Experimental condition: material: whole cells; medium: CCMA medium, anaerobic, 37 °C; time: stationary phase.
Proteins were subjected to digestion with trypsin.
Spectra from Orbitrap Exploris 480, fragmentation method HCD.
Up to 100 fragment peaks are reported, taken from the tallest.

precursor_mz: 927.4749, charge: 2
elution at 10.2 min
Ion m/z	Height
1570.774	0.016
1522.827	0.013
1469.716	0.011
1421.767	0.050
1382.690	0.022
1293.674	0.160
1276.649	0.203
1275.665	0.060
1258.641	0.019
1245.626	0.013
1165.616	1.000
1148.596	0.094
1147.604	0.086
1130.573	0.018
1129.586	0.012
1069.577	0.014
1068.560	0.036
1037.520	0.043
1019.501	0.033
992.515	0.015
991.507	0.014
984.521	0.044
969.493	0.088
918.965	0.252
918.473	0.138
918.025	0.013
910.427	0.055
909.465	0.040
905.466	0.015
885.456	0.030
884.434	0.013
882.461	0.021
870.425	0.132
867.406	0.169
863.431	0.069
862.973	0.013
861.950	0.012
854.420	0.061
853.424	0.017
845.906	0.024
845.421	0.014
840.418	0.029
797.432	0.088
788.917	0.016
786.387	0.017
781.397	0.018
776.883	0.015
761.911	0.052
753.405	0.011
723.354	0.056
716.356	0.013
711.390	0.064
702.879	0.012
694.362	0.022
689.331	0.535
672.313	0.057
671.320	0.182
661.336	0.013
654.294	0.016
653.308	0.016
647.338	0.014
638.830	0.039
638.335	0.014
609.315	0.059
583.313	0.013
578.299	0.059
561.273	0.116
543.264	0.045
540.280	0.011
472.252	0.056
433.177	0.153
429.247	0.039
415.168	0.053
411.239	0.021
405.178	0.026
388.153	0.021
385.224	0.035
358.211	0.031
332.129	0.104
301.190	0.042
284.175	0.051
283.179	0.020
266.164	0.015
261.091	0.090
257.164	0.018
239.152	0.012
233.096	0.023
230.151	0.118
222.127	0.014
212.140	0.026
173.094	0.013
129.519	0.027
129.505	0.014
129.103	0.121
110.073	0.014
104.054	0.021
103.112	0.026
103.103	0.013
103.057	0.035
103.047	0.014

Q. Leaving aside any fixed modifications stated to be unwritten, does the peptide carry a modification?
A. No, none.

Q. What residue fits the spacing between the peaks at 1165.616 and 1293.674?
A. Observed 128.058, residue mass 128.059, matched to glutamine (Q).

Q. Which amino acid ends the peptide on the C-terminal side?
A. K (lysine).

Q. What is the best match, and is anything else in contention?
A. {"MEATKQPVVFNHSTHK": 0.99}

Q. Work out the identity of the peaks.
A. immonium M (104.054); immonium H (110.073); y1-H2O (129.103); int. AT (173.094); int. TK-H2O (212.140); int. TK (230.151); a2 (233.096); int. KQ (257.164); b2 (261.091); y2-H2O (266.164); int. ATK-H2O (283.179); y2 (284.175); int. ATK (301.190); b3 (332.129); int. TKQ (358.211); y3 (385.224); b4-H2O (415.168); int. ATKQ (429.247); b4 (433.177); y4 (472.252); b5-H2O (543.264); b5 (561.273); y10²⁺ (583.313); y5 (609.315); y11-H2O²⁺ (638.335); y11-NH3²⁺ (638.830); y11²⁺ (647.338); a6 (661.336); b6-H2O (671.320); b6-NH3 (672.313); b6 (689.331); y12-NH3²⁺ (702.879); y12²⁺ (711.390); y6 (723.354); y13-NH3²⁺ (753.405); y13²⁺ (761.911); b14-H2O²⁺ (776.883); b7 (786.387); y14-NH3²⁺ (788.917); y14²⁺ (797.432); b15-H2O²⁺ (845.421); b15-NH3²⁺ (845.906); b15²⁺ (854.420); y15²⁺ (861.950); y7 (870.425); b8 (885.456); precursor-H2O²⁺ (918.473); precursor-NH3²⁺ (918.965); y8 (969.493); b9 (984.521); y9 (1068.560); y10-H2O (1147.604); y10-NH3 (1148.596); y10 (1165.616); b11 (1245.626); y11-H2O (1275.665); y11-NH3 (1276.649); y11 (1293.674); b12 (1382.690); y12 (1421.767); b13 (1469.716); y13 (1522.827); b14 (1570.774)

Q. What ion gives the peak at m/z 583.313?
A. That peak, m/z 583.313, is y10²⁺: the last 10 residues (PVVFNHSTHK), charge 2+.

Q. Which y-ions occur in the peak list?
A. y2, y3, y4, y5, y6, y7, y8, y9, y10, y11, y12, y13, y14 and y15.

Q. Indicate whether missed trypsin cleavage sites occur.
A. The chain stayed uncut after K5, which makes 1.